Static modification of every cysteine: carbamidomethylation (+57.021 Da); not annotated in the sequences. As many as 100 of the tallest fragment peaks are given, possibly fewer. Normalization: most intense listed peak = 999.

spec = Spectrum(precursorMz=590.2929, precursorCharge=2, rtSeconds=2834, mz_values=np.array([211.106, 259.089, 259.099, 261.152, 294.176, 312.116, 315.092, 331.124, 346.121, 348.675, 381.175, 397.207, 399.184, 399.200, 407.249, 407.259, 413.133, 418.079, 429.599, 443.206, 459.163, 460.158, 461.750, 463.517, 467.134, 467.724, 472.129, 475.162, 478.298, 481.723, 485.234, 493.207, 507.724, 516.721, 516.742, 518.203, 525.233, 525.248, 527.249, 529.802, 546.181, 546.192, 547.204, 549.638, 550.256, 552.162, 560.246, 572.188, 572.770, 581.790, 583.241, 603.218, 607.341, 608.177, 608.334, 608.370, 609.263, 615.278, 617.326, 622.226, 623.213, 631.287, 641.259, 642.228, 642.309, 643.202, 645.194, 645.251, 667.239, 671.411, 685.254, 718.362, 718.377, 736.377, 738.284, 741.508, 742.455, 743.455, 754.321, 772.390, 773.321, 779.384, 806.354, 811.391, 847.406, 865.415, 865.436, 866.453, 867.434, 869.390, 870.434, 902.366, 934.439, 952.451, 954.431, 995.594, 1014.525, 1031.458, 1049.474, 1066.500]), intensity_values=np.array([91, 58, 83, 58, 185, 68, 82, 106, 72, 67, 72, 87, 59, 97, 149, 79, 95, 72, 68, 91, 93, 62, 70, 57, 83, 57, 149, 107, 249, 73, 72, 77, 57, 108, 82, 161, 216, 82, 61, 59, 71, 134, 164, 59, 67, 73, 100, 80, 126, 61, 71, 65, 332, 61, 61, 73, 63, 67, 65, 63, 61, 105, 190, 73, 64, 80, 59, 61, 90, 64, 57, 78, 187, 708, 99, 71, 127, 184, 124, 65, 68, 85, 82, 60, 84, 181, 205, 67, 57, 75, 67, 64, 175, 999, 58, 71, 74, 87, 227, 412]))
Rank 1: LNSEEEALFK
Posterior probability: 0.99
Mods: none
Monoisotopic mass: 1178.5819 Da
Explained intensity: 42%
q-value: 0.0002
Residues whose order the peaks leave open: F9-K10
What each peak is: 211.106: b2-NH3; 294.176: y2; 331.124: internal-NSE; 346.121: internal-SEE; 407.259: y3; 443.206: internal-EEAL; 467.724: y8-H2O++; 475.162: internal-SEEE; 478.298: y4; 525.248: y9-NH3++; 581.790: prec-NH3++; 607.341: y5; 685.254: b6-NH3; 718.377: y6-H2O; 736.377: y6; 773.321: b7; 847.406: y7-H2O; 865.436: y7; 869.390: b8-NH3; 934.439: y8-H2O; 952.451: y8; 1049.474: y9-NH3; 1066.500: y9

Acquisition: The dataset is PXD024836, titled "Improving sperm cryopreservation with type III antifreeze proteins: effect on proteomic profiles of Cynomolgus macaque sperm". Recorded for this sample: organism: Macaca fascicularis; material: sperm. Proteins were digested with trypsin. Instrument | timsTOF Pro.